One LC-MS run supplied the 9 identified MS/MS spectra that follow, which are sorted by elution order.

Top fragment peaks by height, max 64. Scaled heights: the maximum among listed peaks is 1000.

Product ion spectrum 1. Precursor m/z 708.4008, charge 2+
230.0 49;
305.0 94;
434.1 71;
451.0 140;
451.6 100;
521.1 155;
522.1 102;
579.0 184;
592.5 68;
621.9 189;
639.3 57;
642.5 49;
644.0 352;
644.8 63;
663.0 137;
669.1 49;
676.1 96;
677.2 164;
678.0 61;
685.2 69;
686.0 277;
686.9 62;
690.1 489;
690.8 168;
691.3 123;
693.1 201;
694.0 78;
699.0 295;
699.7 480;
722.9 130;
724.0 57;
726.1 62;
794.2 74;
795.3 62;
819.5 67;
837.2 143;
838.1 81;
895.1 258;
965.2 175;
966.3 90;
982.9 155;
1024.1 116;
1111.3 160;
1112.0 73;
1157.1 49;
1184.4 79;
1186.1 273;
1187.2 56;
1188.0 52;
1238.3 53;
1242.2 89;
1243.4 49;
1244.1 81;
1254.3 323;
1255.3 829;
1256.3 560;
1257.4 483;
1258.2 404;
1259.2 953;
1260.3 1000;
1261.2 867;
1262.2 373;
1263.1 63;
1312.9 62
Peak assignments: 451.0 (y1 +K[TMTpro]) | 579.0 (y2 +Q) | 693.1 (y3 +N) | 794.2 (y4 +T) | 895.1 (y5 +T) | 1024.1 (y6 +E) | 521.1 (b2 +[TMTpro]-SE) | 621.9 (b3 +T) | 722.9 (b4 +T) | 837.2 (b5 +N) | 965.2 (b6 +Q) | 434.1 (y1-NH3) | 676.1 (y3-NH3) | 699.0 (parent-H2O++) | 694.0 (y3 13C) | 724.0 (b4 13C) | 838.1 (b5 13C) | 966.3 (b6 13C)
Sequences that fit:
1. [TMTpro]-SETTNQK[TMTpro] (90%)
Elemental formula: C47[13C]14H104N12[15N]4O21
Monoisotopic mass: 1414.7913 Da
Matched intensity: 20%
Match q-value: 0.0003
Precursor neutral mass: 1414.787 Da
Residues the ladder does not order: none

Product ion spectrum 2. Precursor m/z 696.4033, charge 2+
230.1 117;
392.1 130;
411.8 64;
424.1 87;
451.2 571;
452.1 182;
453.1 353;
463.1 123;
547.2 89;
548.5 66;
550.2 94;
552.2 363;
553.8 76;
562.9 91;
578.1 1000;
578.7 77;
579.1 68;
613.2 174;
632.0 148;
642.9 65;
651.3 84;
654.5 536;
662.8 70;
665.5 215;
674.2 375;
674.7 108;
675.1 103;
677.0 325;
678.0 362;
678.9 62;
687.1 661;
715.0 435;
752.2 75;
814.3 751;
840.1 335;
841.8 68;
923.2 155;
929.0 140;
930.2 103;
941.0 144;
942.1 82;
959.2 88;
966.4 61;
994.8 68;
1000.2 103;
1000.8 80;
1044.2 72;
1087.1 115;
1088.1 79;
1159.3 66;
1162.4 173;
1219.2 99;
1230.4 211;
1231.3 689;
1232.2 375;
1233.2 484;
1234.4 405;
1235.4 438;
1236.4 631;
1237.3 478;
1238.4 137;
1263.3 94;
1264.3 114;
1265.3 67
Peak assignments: 451.2 (y1 +K[TMTpro]) | 814.3 (y4 +SYL) | 392.1 (b1 +[TMTpro]-S) | 463.1 (b2 +A) | 578.1 (b3 +D) | 665.5 (b4 +S) | 547.2 (y2-NH3) | 550.2 (a3) | 687.1 (parent-H2O++) | 452.1 (y1 13C)
Sequences that fit:
1. [TMTpro]-SADSYLK[TMTpro] (85%)
Elemental formula: C50[13C]14H104N10[15N]4O19
Monoisotopic mass: 1390.7953 Da
Matched intensity: 27%
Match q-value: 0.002
Precursor neutral mass: 1390.792 Da
Residues the ladder does not order: Y5-L6

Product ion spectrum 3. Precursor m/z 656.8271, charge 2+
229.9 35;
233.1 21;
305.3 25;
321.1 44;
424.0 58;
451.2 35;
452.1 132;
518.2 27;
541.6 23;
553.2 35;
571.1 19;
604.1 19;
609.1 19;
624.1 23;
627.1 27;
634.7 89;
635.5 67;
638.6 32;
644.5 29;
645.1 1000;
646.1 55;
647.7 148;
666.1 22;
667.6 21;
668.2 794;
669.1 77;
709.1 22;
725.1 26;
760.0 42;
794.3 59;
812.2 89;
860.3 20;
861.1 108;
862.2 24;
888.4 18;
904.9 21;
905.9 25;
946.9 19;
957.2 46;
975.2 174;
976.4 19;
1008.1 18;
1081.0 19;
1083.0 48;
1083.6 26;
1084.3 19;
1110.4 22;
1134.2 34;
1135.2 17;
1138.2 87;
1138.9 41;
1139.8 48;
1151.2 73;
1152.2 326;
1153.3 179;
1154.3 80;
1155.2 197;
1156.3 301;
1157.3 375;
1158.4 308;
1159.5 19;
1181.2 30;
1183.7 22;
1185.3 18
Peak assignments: 645.1 (y5) | 861.1 (y7 +TD) | 452.1 (b1 +[TMTpro]-F) | 553.2 (b2 +T) | 668.2 (b3 +D) | 725.1 (b4 +G) | 812.2 (b5 +S) | 975.2 (b6 +Y) | 1138.2 (b7 +Y) | 627.1 (y5-H2O) | 794.3 (b5-H2O) | 957.2 (b6-H2O) | 424.0 (a1) | 1110.4 (a7) | 647.7 (parent-H2O++) | 646.1 (y5 13C) | 669.1 (b3 13C) | 862.2 (y7 13C) | 976.4 (b6 13C)
Sequences that fit:
1. [TMTpro]-FTDGSYYR (99%)
Elemental formula: C54[13C]7H86N12[15N]2O18
Monoisotopic mass: 1311.6420 Da
Matched intensity: 51%
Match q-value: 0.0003
Species: Bacillus phage
Precursor neutral mass: 1311.640 Da
Residues the ladder does not order: none

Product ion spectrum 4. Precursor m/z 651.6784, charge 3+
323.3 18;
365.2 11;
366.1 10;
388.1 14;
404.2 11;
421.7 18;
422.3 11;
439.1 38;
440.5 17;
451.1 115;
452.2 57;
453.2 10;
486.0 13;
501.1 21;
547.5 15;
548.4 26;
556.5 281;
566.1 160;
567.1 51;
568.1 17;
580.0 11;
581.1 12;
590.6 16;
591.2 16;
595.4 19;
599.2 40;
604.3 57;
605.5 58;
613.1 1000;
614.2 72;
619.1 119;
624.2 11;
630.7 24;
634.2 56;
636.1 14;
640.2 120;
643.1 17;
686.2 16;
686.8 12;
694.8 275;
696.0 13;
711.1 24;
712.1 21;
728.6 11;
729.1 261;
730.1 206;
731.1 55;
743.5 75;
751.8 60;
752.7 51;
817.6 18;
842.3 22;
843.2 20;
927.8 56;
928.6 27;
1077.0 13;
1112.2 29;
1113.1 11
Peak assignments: 451.1 (y1 +K[TMTpro]) | 566.1 (y2 +D) | 729.1 (y3 +Y) | 842.3 (y4 +I) | 556.5 (b7++) | 613.1 (b8++ +I) | 694.8 (b9++ +Y) | 711.1 (y3-H2O) | 567.1 (y2 13C)
Sequences that fit:
1. [TMTpro]-FQDSSNQIYDK[TMTpro] (99%)
Elemental formula: C74[13C]14H135N17[15N]4O28
Monoisotopic mass: 1952.0137 Da
Matched intensity: 57%
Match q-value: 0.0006
Precursor neutral mass: 1952.013 Da
Residues the ladder does not order: F1-Q7

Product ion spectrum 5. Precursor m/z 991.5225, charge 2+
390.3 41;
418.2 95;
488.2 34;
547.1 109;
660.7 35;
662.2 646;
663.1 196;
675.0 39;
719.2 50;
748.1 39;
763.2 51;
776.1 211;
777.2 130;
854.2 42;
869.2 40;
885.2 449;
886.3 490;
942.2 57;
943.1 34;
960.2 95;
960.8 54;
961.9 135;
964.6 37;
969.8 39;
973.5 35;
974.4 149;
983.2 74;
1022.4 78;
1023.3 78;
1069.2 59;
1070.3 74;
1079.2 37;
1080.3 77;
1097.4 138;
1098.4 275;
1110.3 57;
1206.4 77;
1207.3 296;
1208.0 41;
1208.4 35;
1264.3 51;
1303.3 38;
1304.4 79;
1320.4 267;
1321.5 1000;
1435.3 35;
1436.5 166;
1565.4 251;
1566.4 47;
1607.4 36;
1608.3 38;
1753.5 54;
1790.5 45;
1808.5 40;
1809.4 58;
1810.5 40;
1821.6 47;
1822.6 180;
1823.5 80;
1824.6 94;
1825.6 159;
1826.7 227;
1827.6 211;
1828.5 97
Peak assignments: 488.2 (y4) | 885.2 (y7 +PNW) | 1022.4 (y8 +H) | 1206.4 (y10 +PS) | 1320.4 (y11 +N) | 660.7 (y11++) | 1435.3 (y12 +D) | 418.2 (b1 +[TMTpro]-I) | 547.1 (b2 +E) | 662.2 (b3 +D) | 776.1 (b4 +N) | 960.2 (b6 +PS) | 1097.4 (b7 +H) | 942.2 (b6-H2O) | 1080.3 (b7-NH3) | 390.3 (a1) | 748.1 (a4) | 663.1 (b3 13C) | 777.2 (b4 13C) | 943.1 (b6-H2O 13C)
Sequences that fit:
1. [TMTpro]-IEDNPSHPNWIVTR (99%)
Elemental formula: C82[13C]7H137N23[15N]2O26
Monoisotopic mass: 1981.0342 Da
Matched intensity: 35%
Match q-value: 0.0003
Precursor neutral mass: 1981.030 Da
Residues the ladder does not order: P5-S6, P8-W10, I11-R14

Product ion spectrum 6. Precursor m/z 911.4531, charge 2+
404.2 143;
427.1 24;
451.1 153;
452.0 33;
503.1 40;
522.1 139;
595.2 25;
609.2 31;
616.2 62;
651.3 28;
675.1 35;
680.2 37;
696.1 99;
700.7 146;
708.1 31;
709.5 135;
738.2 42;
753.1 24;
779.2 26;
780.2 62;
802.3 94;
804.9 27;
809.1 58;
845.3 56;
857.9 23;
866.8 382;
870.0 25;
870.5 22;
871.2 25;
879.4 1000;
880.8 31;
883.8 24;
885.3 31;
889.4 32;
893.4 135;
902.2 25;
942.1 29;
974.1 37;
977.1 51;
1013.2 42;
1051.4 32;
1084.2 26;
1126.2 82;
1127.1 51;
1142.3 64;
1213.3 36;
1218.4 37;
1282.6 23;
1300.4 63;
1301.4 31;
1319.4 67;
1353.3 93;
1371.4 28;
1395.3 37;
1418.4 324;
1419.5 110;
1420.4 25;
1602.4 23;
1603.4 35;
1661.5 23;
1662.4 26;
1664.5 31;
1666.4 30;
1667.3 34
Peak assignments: 404.2 (y4) | 503.1 (y5 +V) | 977.1 (y9) | 675.1 (b3 +[TMTpro]-QEL) | 845.3 (b5 +GI) | 974.1 (b6 +E) | 1218.4 (b8 +DE) | 1319.4 (b9 +T) | 1418.4 (b10 +V) | 1603.4 (b12 +GQ) | 1371.4 (y13-H2O) | 902.2 (parent-H2O++) | 1419.5 (b10 13C)
Sequences that fit:
1. [TMTpro]-QELGIEDETVGQEA (90%)
Elemental formula: C70[13C]7H125N17[15N]2O31
Monoisotopic mass: 1820.8964 Da
Matched intensity: 21%
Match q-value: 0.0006
Precursor neutral mass: 1820.892 Da
Residues the ladder does not order: Q1-L3, G4-I5, D7-E8, G11-Q12, E13-A14

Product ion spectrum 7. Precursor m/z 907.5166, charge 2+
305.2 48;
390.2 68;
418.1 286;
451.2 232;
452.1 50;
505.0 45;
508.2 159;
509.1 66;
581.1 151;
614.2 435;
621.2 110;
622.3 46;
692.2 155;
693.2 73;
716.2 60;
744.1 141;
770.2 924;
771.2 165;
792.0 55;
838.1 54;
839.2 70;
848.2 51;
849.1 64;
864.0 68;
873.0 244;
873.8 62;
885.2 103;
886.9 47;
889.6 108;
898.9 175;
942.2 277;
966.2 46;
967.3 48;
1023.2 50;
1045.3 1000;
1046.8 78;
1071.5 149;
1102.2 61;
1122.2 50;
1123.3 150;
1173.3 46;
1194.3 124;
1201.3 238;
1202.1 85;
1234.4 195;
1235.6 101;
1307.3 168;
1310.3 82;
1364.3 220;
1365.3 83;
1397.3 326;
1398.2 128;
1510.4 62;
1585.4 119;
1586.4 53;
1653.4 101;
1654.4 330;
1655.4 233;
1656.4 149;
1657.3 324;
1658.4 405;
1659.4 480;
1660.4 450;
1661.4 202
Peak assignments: 451.2 (y1 +K[TMTpro]) | 508.2 (y2 +G) | 621.2 (y3 +L) | 692.2 (y4 +A) | 505.0 (b2 +[TMTpro]-AE) | 966.2 (b6) | 1122.2 (b8 +GV) | 1235.6 (y9-NH3) | 452.1 (y1 13C) | 509.1 (y2 13C) | 622.3 (y3 13C) | 693.2 (y4 13C)
Sequences that fit:
1. [TMTpro]-AEGFEQGVALGK[TMTpro] (90%)
Elemental formula: C69[13C]14H134N16[15N]4O24
Monoisotopic mass: 1813.0231 Da
Matched intensity: 10%
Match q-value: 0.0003
Precursor neutral mass: 1813.019 Da
Residues the ladder does not order: A1-E2, G3-Q6, G7-V8

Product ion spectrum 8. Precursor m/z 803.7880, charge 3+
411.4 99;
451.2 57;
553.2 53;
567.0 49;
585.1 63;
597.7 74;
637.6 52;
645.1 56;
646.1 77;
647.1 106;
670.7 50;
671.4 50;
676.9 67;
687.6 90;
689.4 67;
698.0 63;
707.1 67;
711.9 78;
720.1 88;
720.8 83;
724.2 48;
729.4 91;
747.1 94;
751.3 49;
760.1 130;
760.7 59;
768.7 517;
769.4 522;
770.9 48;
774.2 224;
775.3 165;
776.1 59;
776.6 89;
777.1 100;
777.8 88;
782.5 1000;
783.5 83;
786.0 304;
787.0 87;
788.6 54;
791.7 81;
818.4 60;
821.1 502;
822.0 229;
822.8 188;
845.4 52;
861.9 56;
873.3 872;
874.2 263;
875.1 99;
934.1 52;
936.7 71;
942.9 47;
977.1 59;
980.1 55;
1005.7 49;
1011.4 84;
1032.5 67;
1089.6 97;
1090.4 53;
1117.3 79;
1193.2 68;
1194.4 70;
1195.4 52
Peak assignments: 724.2 (y6) | 821.1 (y7 +P) | 647.1 (y12++) | 720.1 (y13++ +M[Oxidation]) | 768.7 (y14++ +P) | 818.4 (y15++ +V) | 645.1 (b3 +[TMTpro]-NLI) | 774.2 (b4 +E) | 873.3 (b5 +V) | 1117.3 (b7 +PM[Oxidation]) | 687.6 (b10++ +VGT) | 1089.6 (b17++) | 707.1 (y6-NH3) | 729.4 (b11-H2O++) | 786.0 (b12-H2O++) | 822.0 (y7 13C) | 874.2 (b5 13C)
Sequences that fit:
1. [TMTpro]-NLIEVPM[Oxidation]VGTTIPHEIIGR (98%)
Elemental formula: C101[13C]7H182N26[15N]2O31S
Monoisotopic mass: 2408.3422 Da
Matched intensity: 43%
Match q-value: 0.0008
Precursor neutral mass: 2408.342 Da
Residues the ladder does not order: N1-I3, V8-T10, T11-I12, H14-I17, G18-R19

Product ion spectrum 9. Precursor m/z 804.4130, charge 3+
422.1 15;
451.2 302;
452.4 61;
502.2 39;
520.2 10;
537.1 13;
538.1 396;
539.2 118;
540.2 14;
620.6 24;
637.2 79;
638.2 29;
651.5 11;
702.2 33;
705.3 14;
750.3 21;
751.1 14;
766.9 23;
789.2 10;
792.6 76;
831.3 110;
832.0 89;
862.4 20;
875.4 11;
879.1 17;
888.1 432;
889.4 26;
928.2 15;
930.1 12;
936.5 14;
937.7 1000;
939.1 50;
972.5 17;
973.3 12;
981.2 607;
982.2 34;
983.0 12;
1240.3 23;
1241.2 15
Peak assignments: 451.2 (y1 +K[TMTpro]) | 538.1 (y2 +S) | 637.2 (y3 +V) | 750.3 (y4 +L) | 939.1 (b6) | 1240.3 (b8 +DW) | 620.6 (b8++) | 702.2 (b9++ +Y) | 766.9 (b10++ +E) | 831.3 (b11++ +E) | 888.1 (b12++ +L) | 937.7 (b13++ +V) | 981.2 (b14++ +S) | 862.4 (y5-NH3) | 452.4 (y1 13C) | 539.2 (y2 13C) | 638.2 (y3 13C) | 1241.2 (b8 13C)
Sequences that fit:
1. [TMTpro]-TSAEM[Oxidation]VDWYEELVSK[TMTpro] (99%)
Elemental formula: C95[13C]14H169N19[15N]4O35S
Monoisotopic mass: 2410.2223 Da
Matched intensity: 88%
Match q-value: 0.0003
Precursor neutral mass: 2410.217 Da
Residues the ladder does not order: T1-V6, D7-W8

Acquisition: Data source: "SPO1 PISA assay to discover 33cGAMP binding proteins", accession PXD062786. Species sampled: Bacillus phage SPO1. Recorded for this sample: material: phage-infected cell lysate; extract: soluble protein after heat treatment (PISA); multiplexed conditions: buffer control, 3′3′-cGAMP 200 µM, 3′3′-cGG 200 µM; heat gradient 48–58 °C. Enzyme used for proteolysis: trypsin. Mass spectrometer Orbitrap Eclipse, fragmentation CID. Low-resolution MS/MS; allow 0.5 m/z on fragment masses.